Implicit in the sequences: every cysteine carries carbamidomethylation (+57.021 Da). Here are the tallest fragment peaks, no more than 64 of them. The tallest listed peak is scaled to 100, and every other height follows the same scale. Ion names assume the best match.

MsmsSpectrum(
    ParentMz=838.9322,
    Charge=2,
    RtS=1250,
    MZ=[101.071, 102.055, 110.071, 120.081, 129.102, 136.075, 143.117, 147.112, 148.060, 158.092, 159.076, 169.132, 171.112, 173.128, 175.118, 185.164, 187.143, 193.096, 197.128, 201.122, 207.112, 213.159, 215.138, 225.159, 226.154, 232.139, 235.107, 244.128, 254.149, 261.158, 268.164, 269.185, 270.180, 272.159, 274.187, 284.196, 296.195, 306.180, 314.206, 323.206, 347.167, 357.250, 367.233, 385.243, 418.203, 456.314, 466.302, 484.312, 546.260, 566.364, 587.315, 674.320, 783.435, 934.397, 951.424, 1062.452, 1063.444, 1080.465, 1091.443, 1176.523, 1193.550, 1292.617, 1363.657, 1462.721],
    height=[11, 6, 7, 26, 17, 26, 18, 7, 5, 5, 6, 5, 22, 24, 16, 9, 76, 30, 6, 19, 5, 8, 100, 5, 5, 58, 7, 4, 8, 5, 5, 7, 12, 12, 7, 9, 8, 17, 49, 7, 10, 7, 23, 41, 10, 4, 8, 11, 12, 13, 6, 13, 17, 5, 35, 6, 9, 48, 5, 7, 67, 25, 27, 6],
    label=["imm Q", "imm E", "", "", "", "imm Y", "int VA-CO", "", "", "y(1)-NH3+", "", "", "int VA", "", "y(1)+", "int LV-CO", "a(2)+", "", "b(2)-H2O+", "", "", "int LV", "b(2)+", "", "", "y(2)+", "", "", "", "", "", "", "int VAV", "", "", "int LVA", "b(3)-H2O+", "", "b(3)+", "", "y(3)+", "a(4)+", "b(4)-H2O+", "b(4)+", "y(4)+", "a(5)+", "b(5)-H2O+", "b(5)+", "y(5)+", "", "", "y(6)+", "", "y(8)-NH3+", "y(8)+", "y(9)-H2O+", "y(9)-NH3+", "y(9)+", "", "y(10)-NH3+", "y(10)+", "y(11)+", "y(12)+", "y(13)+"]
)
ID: TLVAVLENYQQADGR
Confidence in the match: 0.99
Runners-up: none
Modifications: none
Calculated mass: 1675.8529 Da
Error: -1.8 ppm
Matched intensity: 74%
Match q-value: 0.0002

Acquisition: Cleaved with trypsin. How were the spectra acquired? On Q Exactive HF, using HCD.